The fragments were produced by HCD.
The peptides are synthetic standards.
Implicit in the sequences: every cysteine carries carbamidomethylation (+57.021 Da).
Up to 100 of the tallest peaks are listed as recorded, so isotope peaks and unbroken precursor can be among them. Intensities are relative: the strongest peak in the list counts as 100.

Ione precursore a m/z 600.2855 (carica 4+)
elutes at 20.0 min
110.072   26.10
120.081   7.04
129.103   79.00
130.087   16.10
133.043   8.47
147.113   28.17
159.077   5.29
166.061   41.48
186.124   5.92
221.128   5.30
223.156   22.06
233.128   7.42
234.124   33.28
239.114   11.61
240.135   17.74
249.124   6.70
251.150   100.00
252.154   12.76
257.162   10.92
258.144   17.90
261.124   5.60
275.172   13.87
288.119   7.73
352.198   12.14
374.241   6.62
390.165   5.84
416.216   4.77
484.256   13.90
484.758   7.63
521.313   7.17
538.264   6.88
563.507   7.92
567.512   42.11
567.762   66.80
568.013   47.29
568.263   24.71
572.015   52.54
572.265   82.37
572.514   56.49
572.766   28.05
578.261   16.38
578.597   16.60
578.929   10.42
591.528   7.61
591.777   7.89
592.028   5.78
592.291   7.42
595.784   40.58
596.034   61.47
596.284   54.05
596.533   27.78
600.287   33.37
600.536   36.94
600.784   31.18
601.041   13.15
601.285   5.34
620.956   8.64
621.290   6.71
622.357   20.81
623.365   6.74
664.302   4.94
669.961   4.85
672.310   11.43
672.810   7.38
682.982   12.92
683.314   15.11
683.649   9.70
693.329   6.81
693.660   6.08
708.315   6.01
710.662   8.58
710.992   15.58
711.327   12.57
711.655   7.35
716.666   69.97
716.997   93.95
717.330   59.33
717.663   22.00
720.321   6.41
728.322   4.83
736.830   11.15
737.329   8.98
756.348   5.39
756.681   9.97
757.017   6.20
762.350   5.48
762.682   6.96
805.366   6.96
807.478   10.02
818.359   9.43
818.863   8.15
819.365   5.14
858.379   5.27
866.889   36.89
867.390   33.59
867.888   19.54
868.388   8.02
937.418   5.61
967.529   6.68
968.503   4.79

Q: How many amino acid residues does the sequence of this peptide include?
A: Residues: 20.

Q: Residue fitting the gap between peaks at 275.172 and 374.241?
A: Between the peaks lies a gap of 99.069, matching valine (V), for which the residue mass is 99.068.

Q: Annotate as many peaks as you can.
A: 147.11: y1, 275.17: y2, 374.24: y3, 521.31: y4, 622.36: y5, 807.48: y7, 484.26: y8++, 592.29: y10++, 672.31: y11++, 736.83: y12++, 818.36: y13++, 866.89: y14++, 578.26: y14+++, 620.96: y15+++, 682.98: y17+++, 716.67: y18+++, 762.35: y19+++, 572.02: y19++++, 251.15: b2, 352.20: b3, 538.26: b5, 129.10: y1-H2O, 130.09: y1-NH3, 257.16: y2-H2O, 258.14: y2-NH3, 728.32: y12-NH3++, 858.38: y14-NH3++, 223.16: a2, 595.78: p-H2O++++, 596.03: p-NH3++++, 600.29: p++++, 159.08: internal TG, 186.12: internal GK, 221.13: internal TF-CO, 233.13: internal PY-CO, 239.11: internal HT, 249.12: internal TF, 261.12: internal PY, 288.12: internal TGE, 390.17: internal PYE, 416.22: internal TGEK, 110.07: H immonium, 120.08: F immonium, 133.04: C(cam) immonium, 252.15: b2 13C, 484.76: y8++ 13C, 572.27: y19++++ 13C, 572.51: y19++++ 13C2, 572.77: y19++++ 13C3, 578.60: y14+++ 13C, 578.93: y14+++ 13C2, 596.28: p-NH3++++ 13C, 596.53: p-NH3++++ 13C2, 600.54: p++++ 13C, 600.78: p++++ 13C2, 621.29: y15+++ 13C, 623.37: y5 13C, 672.81: y11++ 13C, 683.31: y17+++ 13C, 683.65: y17+++ 13C2, 717.00: y18+++ 13C, 717.33: y18+++ 13C2, 717.66: y18+++ 13C3, 737.33: y12++ 13C, 762.68: y19+++ 13C, 818.86: y13++ 13C, 819.37: y13++ 13C2, 867.39: y14++ 13C, 867.89: y14++ 13C2, 868.39: y14++ 13C3

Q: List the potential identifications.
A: IHTGEKPYECSECGKTFVQK (firm)